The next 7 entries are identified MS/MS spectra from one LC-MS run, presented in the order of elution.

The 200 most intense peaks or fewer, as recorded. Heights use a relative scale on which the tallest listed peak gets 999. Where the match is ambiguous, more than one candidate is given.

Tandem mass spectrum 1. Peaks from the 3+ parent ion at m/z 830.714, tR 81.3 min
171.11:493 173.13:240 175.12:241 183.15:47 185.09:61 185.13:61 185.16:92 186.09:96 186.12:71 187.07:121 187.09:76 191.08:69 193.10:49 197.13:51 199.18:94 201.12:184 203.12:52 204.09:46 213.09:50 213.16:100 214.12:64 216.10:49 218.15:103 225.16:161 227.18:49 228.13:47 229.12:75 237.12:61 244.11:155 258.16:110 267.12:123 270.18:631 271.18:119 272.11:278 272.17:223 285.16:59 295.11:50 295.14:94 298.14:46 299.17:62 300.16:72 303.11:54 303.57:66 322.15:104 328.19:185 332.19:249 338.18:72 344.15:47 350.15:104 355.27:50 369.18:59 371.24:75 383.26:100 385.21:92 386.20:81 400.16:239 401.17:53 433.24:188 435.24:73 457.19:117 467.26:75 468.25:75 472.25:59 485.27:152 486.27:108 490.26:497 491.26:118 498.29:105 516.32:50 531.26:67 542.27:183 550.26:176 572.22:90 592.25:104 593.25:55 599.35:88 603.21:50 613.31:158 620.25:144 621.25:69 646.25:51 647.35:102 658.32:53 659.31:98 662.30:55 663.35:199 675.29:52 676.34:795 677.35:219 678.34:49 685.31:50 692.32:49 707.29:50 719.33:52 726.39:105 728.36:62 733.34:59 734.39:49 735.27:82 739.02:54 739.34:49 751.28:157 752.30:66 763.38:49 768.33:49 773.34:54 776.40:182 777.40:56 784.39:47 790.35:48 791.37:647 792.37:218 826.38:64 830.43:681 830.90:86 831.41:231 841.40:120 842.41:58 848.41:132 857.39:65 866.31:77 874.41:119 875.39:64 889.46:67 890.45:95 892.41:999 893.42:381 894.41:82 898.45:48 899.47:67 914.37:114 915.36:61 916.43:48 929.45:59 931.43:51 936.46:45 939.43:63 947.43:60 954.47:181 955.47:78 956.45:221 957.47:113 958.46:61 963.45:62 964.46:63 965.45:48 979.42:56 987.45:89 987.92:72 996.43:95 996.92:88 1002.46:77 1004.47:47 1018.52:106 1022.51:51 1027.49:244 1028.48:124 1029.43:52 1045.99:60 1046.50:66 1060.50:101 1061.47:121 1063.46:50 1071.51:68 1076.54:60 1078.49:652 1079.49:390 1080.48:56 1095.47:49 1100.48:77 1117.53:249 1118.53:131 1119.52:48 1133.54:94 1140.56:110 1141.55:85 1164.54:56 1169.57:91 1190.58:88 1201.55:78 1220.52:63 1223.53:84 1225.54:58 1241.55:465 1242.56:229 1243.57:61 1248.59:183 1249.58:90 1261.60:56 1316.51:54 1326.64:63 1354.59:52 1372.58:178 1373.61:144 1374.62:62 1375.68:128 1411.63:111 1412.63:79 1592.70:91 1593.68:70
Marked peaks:
ion	m/z
b2	171.11
internal DP-CO	185.09
internal IV-CO	185.16
internal QG	186.09
y2-NH3	201.12
internal DP	213.09
internal IV	213.16
internal TN	216.10
y2	218.15
internal LD	229.12
y5-NH3++	237.12
b3	270.18
b3 iso1	271.18
internal PC[+71.0371]	272.11
internal C[+71.0371]Q	303.11
internal YW-CO	322.15
internal VLD	328.19
y3	332.19
internal GTNA	344.15
internal YW	350.15
a4	355.27
b4	383.26
internal PC[+71.0371]Q	400.16
internal PC[+71.0371]Q iso1	401.17
y4	433.24
internal PC[+71.0371]QG	457.19
y5-H2O	472.25
y5	490.26
y5 iso1	491.26
b5	498.29
internal PC[+71.0371]QGY	620.25
internal PC[+71.0371]QGY iso1	621.25
y6-H2O	658.32
y6-NH3	659.31
y6	676.34
y6 iso1	677.35
y6 iso2	678.34
y12++	768.33
y7	791.37
y7 iso1	792.37
y8-H2O	874.41
y8-NH3	875.39
y8	892.41
y8 iso1	893.42
y8 iso2	894.41
b9-H2O	936.46
b9	954.47
b9 iso1	955.47
y16-NH3++	987.92
y16++	996.43
y9-H2O	1060.50
y9-NH3	1061.47
y9	1078.49
y9 iso1	1079.49
b10	1117.53
b10 iso1	1118.53
y10	1241.55
y10 iso1	1242.56
y10 iso2	1243.57
b11	1248.59
b11 iso1	1249.58
y11-H2O	1354.59
b12	1411.63
b12 iso1	1412.63
y13	1592.70
Possible peptides: {"GIVLDPC[+71.0371]QGYMYWTDWGTNAK picked at isotope +1": "confident, 99%"}
Monoisotopic mass: 2488.1192 Da
Precursor neutral mass: 2489.120 Da (M+1 peak)

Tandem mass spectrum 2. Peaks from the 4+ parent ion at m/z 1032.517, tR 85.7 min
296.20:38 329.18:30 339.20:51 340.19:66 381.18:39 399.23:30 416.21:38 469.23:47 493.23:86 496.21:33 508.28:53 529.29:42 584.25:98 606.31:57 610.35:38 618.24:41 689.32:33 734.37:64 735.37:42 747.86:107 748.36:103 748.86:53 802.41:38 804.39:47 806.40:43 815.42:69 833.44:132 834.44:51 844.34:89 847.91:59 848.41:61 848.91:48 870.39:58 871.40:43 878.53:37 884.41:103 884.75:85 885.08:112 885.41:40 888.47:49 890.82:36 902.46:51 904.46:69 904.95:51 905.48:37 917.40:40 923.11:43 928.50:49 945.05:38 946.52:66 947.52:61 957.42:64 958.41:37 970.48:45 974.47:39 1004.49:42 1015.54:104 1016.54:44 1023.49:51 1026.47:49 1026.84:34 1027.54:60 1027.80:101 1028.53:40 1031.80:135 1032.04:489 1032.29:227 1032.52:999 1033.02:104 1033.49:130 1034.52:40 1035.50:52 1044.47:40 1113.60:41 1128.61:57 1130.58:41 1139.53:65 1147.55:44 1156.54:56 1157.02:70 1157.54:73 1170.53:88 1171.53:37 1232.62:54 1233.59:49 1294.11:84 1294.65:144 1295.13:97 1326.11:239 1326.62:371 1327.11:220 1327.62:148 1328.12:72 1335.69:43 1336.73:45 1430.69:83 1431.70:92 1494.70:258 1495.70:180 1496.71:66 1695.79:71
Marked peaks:
ion	m/z
internal LSQ	329.18
internal QLP	339.20
internal LPE	340.19
y3	381.18
internal SLSQ	416.21
internal PEIE	469.23
b4	493.23
y4	496.21
internal PEIED	584.25
b5	606.31
b6	734.37
y12++	747.86
y12++ iso1	748.36
y12++ iso2	748.86
y13++	804.39
y7-CH4SO	806.40
b7-H2O	815.42
b7	833.44
b7 iso1	834.44
y14++	847.91
y14++ iso1	848.41
y14++ iso2	848.91
y7	870.39
y7 iso1	871.40
y22+++	884.41
y22+++ iso1	884.75
y22+++ iso2	885.08
y22+++ iso3	885.41
y15++	904.46
b8-H2O	928.50
b8	946.52
b8 iso1	947.52
b9-H2O	1015.54
b9-H2O iso1	1016.54
b10-H2O	1128.61
y19++	1156.54
y9	1170.53
y9 iso1	1171.53
y22++	1326.11
y22++ iso1	1326.62
y22++ iso2	1327.11
y22++ iso3	1327.62
y12-CH4SO	1430.69
y12-CH4SO iso1	1431.70
y12	1494.70
y12 iso1	1495.70
y12 iso2	1496.71
Possible peptides: {"TLYDIQVLSLSQLPEIEDMEISLPNIHYFNIDM[+15.9949]SK picked at isotope +2": "fairly confident, 85%", "none of these": "doubtful, 15%"}
Monoisotopic mass: 4124.0374 Da
Precursor neutral mass: 4126.039 Da (M+2 peak)

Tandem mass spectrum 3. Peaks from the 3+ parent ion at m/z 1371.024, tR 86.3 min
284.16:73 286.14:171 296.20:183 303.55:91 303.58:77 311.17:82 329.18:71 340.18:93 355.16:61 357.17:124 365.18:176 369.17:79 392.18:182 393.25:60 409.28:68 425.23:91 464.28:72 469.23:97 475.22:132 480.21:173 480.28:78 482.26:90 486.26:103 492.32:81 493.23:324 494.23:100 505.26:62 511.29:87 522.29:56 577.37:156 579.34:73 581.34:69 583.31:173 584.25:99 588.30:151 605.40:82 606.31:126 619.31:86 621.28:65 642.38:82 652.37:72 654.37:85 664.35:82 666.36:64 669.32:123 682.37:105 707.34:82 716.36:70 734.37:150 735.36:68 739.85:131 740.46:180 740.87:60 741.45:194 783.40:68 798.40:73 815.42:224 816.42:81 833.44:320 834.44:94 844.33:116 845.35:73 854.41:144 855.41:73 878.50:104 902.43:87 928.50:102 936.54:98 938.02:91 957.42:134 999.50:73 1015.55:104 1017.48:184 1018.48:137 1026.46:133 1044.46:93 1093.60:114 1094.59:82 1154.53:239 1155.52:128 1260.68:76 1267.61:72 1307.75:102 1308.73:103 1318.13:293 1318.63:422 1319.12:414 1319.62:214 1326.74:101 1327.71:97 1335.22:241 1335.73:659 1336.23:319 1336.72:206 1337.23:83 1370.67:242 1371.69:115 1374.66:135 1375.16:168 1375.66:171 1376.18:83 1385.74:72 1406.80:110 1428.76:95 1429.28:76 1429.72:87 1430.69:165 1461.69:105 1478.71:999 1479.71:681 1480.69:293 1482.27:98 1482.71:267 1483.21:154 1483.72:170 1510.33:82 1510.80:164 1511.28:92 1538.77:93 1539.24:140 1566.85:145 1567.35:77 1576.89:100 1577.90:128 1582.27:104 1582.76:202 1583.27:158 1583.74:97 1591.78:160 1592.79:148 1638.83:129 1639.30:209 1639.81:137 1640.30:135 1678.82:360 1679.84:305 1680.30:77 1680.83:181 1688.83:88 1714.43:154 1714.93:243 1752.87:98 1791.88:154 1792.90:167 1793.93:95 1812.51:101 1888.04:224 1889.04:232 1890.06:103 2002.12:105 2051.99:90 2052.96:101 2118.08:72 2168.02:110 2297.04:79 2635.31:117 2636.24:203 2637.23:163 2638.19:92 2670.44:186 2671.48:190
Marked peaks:
ion	m/z
internal Q[+0.9840]LP	340.18
internal DIQ	357.17
y3	365.18
internal LYD	392.18
internal Q[+0.9840]LPE	469.23
b4-H2O	475.22
y4	480.21
b4	493.23
b4 iso1	494.23
internal LYDI	505.26
internal PEIED	584.25
b5-H2O	588.30
b5	606.31
y6	707.34
b6-H2O	716.36
b6	734.37
y12++	739.85
b7-H2O	815.42
b7	833.44
b7 iso1	834.44
y7	854.41
b8-H2O	928.50
b9-H2O	1015.55
y8	1017.48
y8 iso1	1018.48
y9	1154.53
y9 iso1	1155.52
y10	1267.61
y22++	1318.13
y22++ iso1	1318.63
y22++ iso2	1319.12
y22++ iso3	1319.62
p+++	1370.67
y23++	1374.66
y23++ iso1	1375.16
y23++ iso2	1375.66
y24-NH3++	1430.69
y12-NH3	1461.69
y12	1478.71
y12 iso1	1479.71
y25++	1482.71
y25++ iso1	1483.21
y25++ iso2	1483.72
b27-NH3++	1538.77
y26++	1539.24
y27++	1582.76
y13	1591.78
y13 iso1	1592.79
y28++	1639.30
y28++ iso1	1639.81
y14	1678.82
y14 iso1	1679.84
y29-NH3++	1680.30
y14 iso2	1680.83
y29++	1688.83
y30++	1752.87
y15	1791.88
y15 iso1	1792.90
y17	2051.99
Possible peptides: {"TLYDIQVLSLSQ[+0.9840]LPEIEDMEISLPNIHYFNIDMSK picked at isotope +1": "fairly confident, 90%"}
Monoisotopic mass: 4109.0265 Da
Precursor neutral mass: 4110.050 Da (M+1 peak)

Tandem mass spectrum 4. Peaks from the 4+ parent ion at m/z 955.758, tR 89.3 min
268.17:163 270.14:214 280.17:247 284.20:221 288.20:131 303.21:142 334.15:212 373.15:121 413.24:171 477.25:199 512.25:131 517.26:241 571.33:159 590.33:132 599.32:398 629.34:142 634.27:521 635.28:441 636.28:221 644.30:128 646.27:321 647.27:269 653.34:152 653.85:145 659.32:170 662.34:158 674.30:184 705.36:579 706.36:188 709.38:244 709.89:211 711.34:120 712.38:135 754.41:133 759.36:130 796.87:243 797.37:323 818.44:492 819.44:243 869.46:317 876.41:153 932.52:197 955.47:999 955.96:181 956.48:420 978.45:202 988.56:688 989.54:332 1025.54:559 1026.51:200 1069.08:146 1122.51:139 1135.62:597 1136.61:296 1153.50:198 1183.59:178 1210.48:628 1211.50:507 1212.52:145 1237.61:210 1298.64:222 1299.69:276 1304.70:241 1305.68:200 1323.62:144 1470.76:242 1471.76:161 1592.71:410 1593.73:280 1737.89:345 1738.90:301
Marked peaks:
ion	m/z
internal PGL	268.17
b3	284.20
y3	303.21
b4	413.24
y4	477.25
a5	571.33
y5	590.33
b5	599.32
y6	705.36
y6 iso1	706.36
y7	818.44
y16++	869.46
y9	988.56
b9	1025.54
y10	1135.62
y10 iso1	1136.61
y23-NH3++	1183.59
b12-H2O	1304.70
y13	1470.76
y13 iso1	1471.76
y16	1737.89
y16 iso1	1738.90
Possible peptides: {"VLAEWPDTLPLSLALGTVGM[+15.9949]PGLTAYFGLLDIC[+71.0371]GVK picked at isotope +2": "fairly confident, 85%", "none of these": "doubtful, 15%"}
Monoisotopic mass: 3817.0086 Da
Precursor neutral mass: 3819.003 Da (M+2 peak)

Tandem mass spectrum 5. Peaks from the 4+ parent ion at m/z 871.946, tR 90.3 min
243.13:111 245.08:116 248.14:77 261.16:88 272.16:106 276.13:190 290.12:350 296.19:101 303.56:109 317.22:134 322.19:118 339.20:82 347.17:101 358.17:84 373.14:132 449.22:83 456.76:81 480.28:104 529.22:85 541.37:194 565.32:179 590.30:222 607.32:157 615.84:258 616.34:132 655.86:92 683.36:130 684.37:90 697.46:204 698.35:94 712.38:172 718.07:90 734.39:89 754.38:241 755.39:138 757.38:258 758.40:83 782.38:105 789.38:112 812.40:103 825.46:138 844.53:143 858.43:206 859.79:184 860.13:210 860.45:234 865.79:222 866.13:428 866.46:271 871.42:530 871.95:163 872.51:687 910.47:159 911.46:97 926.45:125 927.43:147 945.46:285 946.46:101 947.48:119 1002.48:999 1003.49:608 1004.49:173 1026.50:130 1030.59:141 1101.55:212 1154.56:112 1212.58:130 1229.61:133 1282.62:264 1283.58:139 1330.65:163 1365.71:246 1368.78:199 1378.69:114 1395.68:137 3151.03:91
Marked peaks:
ion	m/z
internal DE	245.08
a2	248.14
internal FL	261.16
internal LSA	272.16
b2	276.13
y3	317.22
b3	347.17
internal DEQ	373.14
y4	480.28
b5-NH3	590.30
b5	607.32
b6	754.38
b6 iso1	755.39
y6	757.38
y7	858.43
b8	910.47
y8	945.46
y8 iso1	946.46
y9	1002.48
y9 iso1	1003.49
y9 iso2	1004.49
y10	1101.55
b10	1154.56
y12-NH3	1212.58
y12	1229.61
b11	1282.62
y13	1330.65
y27++	1365.71
b12-NH3	1378.69
b12	1395.68
Possible peptides: {"QFAFLFGVDEQLLSALVM[+15.9949]GATGAVGSTYNYLGK picked at isotope +1": "confident, 98%"}
Monoisotopic mass: 3482.7432 Da
Precursor neutral mass: 3483.755 Da (M+1 peak)

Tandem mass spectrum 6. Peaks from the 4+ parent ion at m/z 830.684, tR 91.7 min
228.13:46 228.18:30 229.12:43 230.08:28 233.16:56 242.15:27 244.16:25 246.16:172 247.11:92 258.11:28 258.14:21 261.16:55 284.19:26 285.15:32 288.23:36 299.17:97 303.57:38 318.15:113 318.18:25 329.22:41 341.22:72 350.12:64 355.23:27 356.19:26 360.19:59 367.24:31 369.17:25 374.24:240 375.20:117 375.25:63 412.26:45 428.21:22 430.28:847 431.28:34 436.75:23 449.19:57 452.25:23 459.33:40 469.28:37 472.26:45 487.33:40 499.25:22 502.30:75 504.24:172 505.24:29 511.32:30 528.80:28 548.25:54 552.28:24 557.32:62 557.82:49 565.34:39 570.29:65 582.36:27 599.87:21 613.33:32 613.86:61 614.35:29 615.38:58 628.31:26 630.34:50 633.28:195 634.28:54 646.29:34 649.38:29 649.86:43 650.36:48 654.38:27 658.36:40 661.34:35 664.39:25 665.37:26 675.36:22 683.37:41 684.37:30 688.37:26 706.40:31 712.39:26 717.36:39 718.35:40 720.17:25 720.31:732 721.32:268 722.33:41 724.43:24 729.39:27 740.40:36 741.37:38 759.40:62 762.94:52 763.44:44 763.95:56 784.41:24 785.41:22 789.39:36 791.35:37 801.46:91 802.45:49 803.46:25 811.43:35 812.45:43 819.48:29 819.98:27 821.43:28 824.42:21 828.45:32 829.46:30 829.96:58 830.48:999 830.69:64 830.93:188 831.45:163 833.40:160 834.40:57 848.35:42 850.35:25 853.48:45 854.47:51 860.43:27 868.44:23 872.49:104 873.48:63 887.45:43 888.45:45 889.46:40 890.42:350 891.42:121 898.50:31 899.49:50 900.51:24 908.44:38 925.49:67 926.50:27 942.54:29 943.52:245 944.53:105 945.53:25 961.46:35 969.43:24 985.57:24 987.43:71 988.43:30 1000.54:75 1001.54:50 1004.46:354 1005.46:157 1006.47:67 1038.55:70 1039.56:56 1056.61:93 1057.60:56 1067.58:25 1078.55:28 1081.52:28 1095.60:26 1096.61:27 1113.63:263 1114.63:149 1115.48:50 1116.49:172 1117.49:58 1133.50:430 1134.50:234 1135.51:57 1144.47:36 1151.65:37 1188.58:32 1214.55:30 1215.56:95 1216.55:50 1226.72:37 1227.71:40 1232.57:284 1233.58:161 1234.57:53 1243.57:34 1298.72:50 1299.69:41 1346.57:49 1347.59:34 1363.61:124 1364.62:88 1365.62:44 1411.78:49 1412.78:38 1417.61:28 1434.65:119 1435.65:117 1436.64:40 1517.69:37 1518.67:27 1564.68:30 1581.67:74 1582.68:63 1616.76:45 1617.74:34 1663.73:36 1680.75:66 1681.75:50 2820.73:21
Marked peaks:
ion	m/z
internal NL	228.13
internal VE	229.12
internal LF-CO	233.16
internal LGA	242.15
y2	246.16
internal VM[+15.9949]	247.11
internal AGE	258.11
internal GLS	258.14
internal LF	261.16
internal LGI	284.19
internal NGL	285.15
internal IAN	299.17
internal VM[+15.9949]A	318.15
internal FLG	318.18
internal NLI	341.22
internal M[+15.9949]AM	350.12
internal ALGI	355.23
internal GIAN	356.19
internal IVM[+15.9949]	360.19
b3	374.24
y3	375.20
b3 iso1	375.25
internal VM[+15.9949]AM	449.19
a4	459.33
b4	487.33
y4	504.24
y4 iso1	505.24
b6	615.38
y5	633.28
y5 iso1	634.28
y6	720.31
y6 iso1	721.32
y6 iso2	722.33
y14++	791.35
b8	801.46
y7	833.40
y7 iso1	834.40
b9-H2O	854.47
b9	872.49
y8	890.42
y8 iso1	891.42
b10	943.52
b10 iso1	944.53
b10 iso2	945.53
y9-NH3	987.43
y9-NH3 iso1	988.43
y9	1004.46
y9 iso1	1005.46
y9 iso2	1006.47
b11	1056.61
b12	1113.63
b12 iso1	1114.63
y10-H2O	1115.48
y10-NH3	1116.49
y10-NH3 iso1	1117.49
y10	1133.50
y10 iso1	1134.50
y10 iso2	1135.51
y11-H2O	1214.55
y11-NH3	1215.56
y11-NH3 iso1	1216.55
b13	1226.72
y11	1232.57
y11 iso1	1233.58
y11 iso2	1234.57
y12-NH3	1346.57
y12	1363.61
y12 iso1	1364.62
y12 iso2	1365.62
b15	1411.78
b15 iso1	1412.78
y13-NH3	1417.61
y13	1434.65
y13 iso1	1435.65
y14-CH4SO	1517.69
y14-NH3	1564.68
y14	1581.67
y14 iso1	1582.68
y15-CH4SO	1616.76
y15-NH3	1663.73
y15	1680.75
y15 iso1	1681.75
Possible peptides: {"ILFLGAGEAALGIANLIVM[+15.9949]AMVENGLSEEEAR picked at isotope +2": "confident, 98%"}
Monoisotopic mass: 3316.7047 Da
Precursor neutral mass: 3318.707 Da (M+2 peak)

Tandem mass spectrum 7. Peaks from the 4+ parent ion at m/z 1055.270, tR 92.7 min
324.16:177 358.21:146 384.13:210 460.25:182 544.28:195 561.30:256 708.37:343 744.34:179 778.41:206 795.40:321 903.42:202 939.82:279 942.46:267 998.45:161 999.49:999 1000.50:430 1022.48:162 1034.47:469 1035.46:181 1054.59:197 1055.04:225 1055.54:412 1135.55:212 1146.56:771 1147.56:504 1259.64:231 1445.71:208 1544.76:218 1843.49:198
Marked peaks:
ion	m/z
internal PPE	324.16
internal IPF	358.21
y4	460.25
y5-NH3	544.28
y5	561.30
y6	708.37
y7	795.40
b8	903.42
y8	942.46
y9	999.49
y9 iso1	1000.50
b9	1034.47
b9 iso1	1035.46
y10	1146.56
y10 iso1	1147.56
y11	1259.64
y13	1445.71
y14	1544.76
Possible peptides: {"MDIPFLGEMPPEPMLIDELYELVVDAIFGFSFTGEVR picked at isotope +1": "fairly confident, 90%"}
Monoisotopic mass: 4216.0499 Da
Precursor neutral mass: 4217.051 Da (M+1 peak)

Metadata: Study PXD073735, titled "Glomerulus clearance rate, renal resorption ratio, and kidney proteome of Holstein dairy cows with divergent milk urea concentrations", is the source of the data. Derived from Bos taurus. Cleavage enzyme: trypsin. Source instrument: Q Exactive HF.